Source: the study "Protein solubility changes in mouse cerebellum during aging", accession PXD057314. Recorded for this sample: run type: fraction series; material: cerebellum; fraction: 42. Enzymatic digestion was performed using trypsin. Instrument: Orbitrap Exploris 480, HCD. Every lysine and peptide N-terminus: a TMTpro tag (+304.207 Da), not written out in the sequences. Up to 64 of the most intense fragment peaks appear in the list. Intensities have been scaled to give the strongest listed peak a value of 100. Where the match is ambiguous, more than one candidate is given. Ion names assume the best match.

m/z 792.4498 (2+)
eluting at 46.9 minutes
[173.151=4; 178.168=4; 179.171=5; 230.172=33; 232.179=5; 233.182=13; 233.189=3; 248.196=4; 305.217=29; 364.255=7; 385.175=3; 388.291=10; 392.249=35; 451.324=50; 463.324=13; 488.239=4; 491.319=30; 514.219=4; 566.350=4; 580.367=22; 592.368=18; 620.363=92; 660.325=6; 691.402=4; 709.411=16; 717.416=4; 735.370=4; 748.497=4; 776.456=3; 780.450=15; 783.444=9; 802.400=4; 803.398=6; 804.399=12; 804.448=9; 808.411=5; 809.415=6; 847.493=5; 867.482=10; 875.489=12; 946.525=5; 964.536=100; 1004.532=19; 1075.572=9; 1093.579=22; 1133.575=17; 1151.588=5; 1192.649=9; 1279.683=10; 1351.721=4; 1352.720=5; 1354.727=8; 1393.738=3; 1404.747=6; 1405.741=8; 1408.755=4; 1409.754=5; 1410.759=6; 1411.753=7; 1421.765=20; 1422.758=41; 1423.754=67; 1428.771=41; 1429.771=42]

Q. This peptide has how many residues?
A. Number of residues: 9.

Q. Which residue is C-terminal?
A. Lysine (K)

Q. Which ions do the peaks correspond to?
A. 305.217 (tag ion), 364.255 (a1), 385.175 (int(EPSA)), 392.249 (b1), 451.324 (y1), 463.324 (a2), 491.319 (b2), 514.219 (int(PSAEE)), 580.367 (y2), 592.368 (a3), 620.363 (b3), 691.402 (y3-18), 709.411 (y3), 717.416 (b4), 776.456 (a5), 780.450 (y4), 783.444 (precursor-18^2), 804.448 (b5), 847.493 (a6), 867.482 (y5), 875.489 (b6), 946.525 (y6-18), 964.536 (y6), 1004.532 (b7), 1075.572 (y7-18), 1093.579 (y7), 1133.575 (b8), 1192.649 (y8)

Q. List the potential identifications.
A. SVEPSAEEK [0.99]

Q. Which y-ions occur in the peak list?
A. y1, y2, y3, y4, y5, y6, y7 and y8.

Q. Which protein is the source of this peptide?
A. NHS-like protein 2 (Nhsl2, B1AXH1), residues 1071 to 1079.

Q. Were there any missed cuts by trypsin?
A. None were missed.

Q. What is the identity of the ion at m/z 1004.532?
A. At m/z 1004.532 the ion is b7, which denotes the first 7 residues (SVEPSAE), charge 1+.